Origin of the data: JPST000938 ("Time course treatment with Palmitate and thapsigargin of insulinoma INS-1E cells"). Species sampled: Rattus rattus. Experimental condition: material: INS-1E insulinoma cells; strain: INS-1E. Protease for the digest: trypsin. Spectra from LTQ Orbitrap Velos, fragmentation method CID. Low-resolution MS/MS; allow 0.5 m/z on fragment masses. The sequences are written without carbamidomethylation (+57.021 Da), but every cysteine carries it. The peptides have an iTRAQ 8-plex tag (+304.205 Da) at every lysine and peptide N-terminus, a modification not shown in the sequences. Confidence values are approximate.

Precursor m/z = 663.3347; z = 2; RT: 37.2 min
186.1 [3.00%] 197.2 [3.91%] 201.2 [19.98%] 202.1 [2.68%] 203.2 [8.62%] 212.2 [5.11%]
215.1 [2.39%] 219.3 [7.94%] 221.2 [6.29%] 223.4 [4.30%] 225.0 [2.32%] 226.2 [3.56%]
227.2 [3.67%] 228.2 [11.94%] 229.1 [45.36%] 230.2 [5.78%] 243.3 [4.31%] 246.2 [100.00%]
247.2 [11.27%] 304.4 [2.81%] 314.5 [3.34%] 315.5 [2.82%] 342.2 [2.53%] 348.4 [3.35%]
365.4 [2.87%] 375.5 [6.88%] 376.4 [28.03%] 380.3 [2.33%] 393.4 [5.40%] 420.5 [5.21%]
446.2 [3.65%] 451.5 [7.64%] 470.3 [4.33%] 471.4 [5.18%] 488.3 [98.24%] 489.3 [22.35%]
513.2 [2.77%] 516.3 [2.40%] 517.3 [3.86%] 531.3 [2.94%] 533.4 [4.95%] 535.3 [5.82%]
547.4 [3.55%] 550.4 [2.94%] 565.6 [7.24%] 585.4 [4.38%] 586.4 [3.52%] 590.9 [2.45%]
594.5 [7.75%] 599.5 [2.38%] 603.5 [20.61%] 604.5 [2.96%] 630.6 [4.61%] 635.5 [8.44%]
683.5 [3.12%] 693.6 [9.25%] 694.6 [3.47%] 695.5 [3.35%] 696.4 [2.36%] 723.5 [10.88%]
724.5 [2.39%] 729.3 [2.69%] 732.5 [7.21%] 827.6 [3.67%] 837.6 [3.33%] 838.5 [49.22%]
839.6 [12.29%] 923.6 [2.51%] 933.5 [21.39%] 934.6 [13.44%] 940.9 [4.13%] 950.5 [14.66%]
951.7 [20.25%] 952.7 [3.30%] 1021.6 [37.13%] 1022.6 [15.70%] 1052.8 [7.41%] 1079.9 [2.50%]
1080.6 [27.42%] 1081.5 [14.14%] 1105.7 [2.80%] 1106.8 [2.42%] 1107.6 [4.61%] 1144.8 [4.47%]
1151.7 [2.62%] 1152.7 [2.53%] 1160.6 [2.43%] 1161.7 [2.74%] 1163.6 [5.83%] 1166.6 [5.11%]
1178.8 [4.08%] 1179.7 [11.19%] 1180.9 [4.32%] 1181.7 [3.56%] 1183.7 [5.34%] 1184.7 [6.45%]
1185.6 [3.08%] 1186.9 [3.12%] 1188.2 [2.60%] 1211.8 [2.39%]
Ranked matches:
* AW(diox)EDLEAR (probable)
Mods: dioxidation on W2
Theoretical neutral mass: 1324.6566 Da
Error: -1.3 ppm
From protein: Centrosomal protein 170B (Cep170b, D4A1G8)
Neutral mass: 1324.655 Da
Order taken from the database: none
Peak annotations: 246.2 (y2 +AR) | 488.3 (y4 +LE) | 603.5 (y5 +D) | 732.5 (y6 +E) | 950.5 (y7 +W(diox)) | 376.4 (b1 +A) | 594.5 (b2 +W(diox)) | 723.5 (b3 +E) | 838.5 (b4 +D) | 951.7 (b5 +L) | 1080.6 (b6 +E) | 1151.7 (b7 +A) | 228.2 (y2-H2O) | 585.4 (y5-H2O) | 348.4 (a1) | 923.6 (a5) | 933.5 (y7-NH3 or b5-H2O) | 489.3 (y4 13C) | 604.5 (y5 13C) | 724.5 (b3 13C) | 839.6 (b4 13C) | 952.7 (b5 13C) | 1081.5 (b6 13C)